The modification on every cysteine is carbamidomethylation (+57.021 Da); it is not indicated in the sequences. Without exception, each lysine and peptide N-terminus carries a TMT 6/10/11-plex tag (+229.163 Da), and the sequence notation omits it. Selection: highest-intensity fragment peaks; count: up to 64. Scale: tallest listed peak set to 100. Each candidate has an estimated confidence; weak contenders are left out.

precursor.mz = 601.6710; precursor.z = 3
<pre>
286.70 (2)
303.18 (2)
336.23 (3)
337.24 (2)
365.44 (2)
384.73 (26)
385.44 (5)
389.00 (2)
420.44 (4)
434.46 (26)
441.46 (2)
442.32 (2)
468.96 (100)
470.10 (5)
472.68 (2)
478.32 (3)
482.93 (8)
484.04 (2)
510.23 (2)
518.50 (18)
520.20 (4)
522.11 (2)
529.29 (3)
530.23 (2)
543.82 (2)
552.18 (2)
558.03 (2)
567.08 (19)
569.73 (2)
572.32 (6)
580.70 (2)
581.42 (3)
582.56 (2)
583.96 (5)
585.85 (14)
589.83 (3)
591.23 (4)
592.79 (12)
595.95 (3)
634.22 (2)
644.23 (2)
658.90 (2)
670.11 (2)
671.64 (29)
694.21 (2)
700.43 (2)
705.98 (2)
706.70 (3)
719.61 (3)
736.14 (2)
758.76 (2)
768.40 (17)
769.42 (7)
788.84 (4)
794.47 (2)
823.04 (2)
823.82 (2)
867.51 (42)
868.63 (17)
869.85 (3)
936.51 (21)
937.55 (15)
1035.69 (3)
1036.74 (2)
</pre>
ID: DALAAPVPAPAPAEQR 99%
Monoisotopic mass: 1801.9889 Da
Mass error: +1.2 ppm
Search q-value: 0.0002
Protein match: Notchless protein (PAPYR_284, A0ABQ8UX47)
Neutral mass: 1801.991 Da
Order not shown by the fragments: D1-L3, A4-V7, P10-R16
Assignments:
m/z 384.73: y7²⁺ or b6²⁺
m/z 420.44: y8²⁺
m/z 434.46: b7²⁺
m/z 468.96: y9²⁺
m/z 482.93: b8²⁺
m/z 518.50: b9²⁺ or y10²⁺
m/z 529.29: b3
m/z 567.08: b10²⁺ or y11²⁺
m/z 572.32: a4
m/z 768.40: y7
m/z 769.42: y7 isotope
m/z 867.51: b7
m/z 868.63: b7 isotope
m/z 936.51: y9
m/z 937.55: y9 isotope

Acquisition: Sample source (organism): Paratrimastix pyriformis. Sample conditions: material: cells; tmt channels: differential centrifugation subcellular fractions (LOPIT). The proteins were cleaved with trypsin. Fragmentation was carried out by CID, with Orbitrap Fusion as the instrument. Fragments were measured at unit resolution, so match them within 0.5 m/z.